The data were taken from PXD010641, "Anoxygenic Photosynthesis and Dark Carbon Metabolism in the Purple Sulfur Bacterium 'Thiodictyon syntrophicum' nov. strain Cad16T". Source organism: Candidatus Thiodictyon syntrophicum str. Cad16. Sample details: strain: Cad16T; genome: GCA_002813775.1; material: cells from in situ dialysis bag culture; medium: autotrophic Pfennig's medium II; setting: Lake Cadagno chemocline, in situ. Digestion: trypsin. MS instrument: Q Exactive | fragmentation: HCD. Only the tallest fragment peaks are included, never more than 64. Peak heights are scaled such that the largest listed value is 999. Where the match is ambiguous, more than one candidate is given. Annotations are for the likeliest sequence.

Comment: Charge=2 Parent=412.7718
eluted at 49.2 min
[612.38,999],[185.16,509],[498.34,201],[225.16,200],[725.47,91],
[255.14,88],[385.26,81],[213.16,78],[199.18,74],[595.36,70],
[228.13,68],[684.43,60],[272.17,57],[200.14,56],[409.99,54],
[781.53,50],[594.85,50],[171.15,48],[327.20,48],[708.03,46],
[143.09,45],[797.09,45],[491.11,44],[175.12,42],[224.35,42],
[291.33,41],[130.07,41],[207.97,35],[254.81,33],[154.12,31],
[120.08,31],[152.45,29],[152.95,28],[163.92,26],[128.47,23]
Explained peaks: y5 (612.38) | a2 (185.16) | y4 (498.34) | y6 (725.47) | y2-NH3 (255.14) | y3 (385.26) | b2 (213.16) | y5-NH3 (595.36) | internal IN (228.13) | y2 (272.17) | internal IN-CO (200.14) | b3 (327.20) | y1 (175.12)
Call: VINILPR
Match probability: 0.99
Modifications: none
Molecular formula: C38H69N11O9
Precursor error: +1.3 ppm
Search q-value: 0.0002
Protein's organism: Candidatus Thiodictyon
Observed mass: 823.529 Da
Residues whose order the peaks leave open: none